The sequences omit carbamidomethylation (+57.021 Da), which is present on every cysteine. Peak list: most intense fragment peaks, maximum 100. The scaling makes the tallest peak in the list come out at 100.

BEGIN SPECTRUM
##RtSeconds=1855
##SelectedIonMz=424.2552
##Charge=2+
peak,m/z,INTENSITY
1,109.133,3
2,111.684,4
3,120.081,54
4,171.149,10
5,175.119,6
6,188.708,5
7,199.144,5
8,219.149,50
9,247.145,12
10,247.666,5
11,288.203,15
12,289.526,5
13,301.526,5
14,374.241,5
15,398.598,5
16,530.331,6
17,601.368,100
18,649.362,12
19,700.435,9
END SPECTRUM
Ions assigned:
ion	m/z
y1	175.119
y2	288.203
y4	530.331
y5	601.368
y6	700.435
b2	247.145
a2	219.149
imm(F)	120.081
Best match: FVALELR (confidence 99%)
Modified residues: none
Elemental formula: C40H66N10O10
Precursor error: -0.6 ppm
Matched intensity: 79%
Cleavages seen: 5 of 6
From protein: Alanine--tRNA ligase (alaS, A0A0D8FXD1)
Position in protein: 770-776
Species: Ferrimicrobium acidiphilum

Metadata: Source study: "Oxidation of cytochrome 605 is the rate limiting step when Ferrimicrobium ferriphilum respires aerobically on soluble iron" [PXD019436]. Taxon: Ferrimicrobium acidiphilum DSM 19497. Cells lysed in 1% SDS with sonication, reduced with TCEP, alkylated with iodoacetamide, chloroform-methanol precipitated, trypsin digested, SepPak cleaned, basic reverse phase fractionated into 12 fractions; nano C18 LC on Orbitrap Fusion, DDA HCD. Sample conditions: strain: DSM 19497; material: cells. The protease here was trypsin. Fragmentation by HCD; spectra measured on Orbitrap Fusion.